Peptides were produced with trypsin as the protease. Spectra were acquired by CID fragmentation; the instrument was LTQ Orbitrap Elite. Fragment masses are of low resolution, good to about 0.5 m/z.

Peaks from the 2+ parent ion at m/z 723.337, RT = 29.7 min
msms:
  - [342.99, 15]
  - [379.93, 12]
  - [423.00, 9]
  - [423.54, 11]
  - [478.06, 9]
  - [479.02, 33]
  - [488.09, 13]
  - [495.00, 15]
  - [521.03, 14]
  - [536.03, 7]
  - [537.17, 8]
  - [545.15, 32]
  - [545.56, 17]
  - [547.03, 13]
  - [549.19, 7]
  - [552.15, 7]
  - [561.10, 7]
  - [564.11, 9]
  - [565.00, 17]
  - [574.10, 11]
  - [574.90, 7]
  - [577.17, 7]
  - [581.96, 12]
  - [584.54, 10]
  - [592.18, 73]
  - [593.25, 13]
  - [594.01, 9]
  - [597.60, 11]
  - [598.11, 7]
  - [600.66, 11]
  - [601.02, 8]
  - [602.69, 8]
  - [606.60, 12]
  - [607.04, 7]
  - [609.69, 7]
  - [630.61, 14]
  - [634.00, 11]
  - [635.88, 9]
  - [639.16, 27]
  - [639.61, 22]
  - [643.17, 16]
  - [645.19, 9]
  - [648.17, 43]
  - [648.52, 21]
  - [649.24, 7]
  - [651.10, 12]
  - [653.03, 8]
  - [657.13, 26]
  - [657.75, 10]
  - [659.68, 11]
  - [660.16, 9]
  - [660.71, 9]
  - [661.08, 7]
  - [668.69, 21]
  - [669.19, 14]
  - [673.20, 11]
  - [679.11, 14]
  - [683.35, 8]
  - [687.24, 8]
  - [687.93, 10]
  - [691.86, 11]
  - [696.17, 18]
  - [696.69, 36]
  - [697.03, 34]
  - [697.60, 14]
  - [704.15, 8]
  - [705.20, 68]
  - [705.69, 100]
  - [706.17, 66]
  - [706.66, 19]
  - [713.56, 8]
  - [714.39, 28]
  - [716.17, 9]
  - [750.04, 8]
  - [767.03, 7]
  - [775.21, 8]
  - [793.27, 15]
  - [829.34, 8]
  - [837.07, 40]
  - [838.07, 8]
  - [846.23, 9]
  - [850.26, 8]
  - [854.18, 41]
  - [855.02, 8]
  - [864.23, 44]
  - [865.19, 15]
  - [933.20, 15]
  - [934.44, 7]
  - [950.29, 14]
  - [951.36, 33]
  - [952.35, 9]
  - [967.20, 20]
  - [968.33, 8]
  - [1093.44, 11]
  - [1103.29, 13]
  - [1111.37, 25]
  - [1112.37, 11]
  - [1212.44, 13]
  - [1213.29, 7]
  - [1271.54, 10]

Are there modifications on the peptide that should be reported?
Yes, modified as follows: carbamidomethylation on C10.

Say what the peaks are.
mz,ion
495.00,y4
581.96,y5
653.03,y6
767.03,y7
854.18,y8
967.20,y9
379.93,b3
479.02,b4
592.18,b5
793.27,b7
864.23,b8
951.36,b9
1111.37,b10
1212.44,b11
478.06,y4-NH3
950.29,y9-NH3
574.10,b5-H2O
775.21,b7-H2O
846.23,b8-H2O
1093.44,b10-H2O
564.11,y5-H2O or a5
714.39,precursor-H2O(2+)
593.25,b5 isotope
855.02,y8 isotope
865.19,b8 isotope
952.35,b9 isotope
968.33,y9 isotope
1112.37,b10 isotope
1213.29,b11 isotope

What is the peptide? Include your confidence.
EHLVISNASC[Carbamidomethyl]TTN - 99%

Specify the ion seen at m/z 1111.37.
The annotation at m/z 1111.37 is b10, which stands for the first 10 residues (EHLVISNASC), charge 1+.